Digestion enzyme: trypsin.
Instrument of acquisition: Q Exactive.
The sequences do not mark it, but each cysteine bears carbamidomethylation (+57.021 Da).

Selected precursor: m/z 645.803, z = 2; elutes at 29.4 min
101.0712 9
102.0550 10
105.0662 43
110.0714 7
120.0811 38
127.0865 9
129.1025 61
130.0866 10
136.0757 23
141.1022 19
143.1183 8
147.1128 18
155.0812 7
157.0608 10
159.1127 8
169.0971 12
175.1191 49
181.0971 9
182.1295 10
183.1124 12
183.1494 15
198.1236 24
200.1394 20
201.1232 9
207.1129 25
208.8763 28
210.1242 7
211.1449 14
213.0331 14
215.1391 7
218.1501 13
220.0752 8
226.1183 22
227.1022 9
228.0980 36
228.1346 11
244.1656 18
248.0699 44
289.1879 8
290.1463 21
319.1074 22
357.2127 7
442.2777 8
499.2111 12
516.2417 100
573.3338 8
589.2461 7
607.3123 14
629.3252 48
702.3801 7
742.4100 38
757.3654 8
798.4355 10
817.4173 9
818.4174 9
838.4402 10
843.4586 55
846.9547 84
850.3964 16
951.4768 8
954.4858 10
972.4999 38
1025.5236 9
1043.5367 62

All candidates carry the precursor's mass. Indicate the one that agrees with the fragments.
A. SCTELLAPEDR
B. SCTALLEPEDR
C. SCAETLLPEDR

The answer is C, SCAETLLPEDR. Counting the matched b and y ions gives 5 for A, 5 for B and 10 for C.

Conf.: very high, 99%
Fragment ions:
mz,ion
516.2417,y4
1043.5367,y9
843.4586,y7
175.1191,y1
629.3252,y5
248.0699,b2
972.4999,y8
742.4100,y6
319.1074,b3
290.1463,y2
499.2111,y4-NH3
102.0550,Imm-E
954.4858,y8-H2O
1025.5236,y9-H2O
220.0752,a2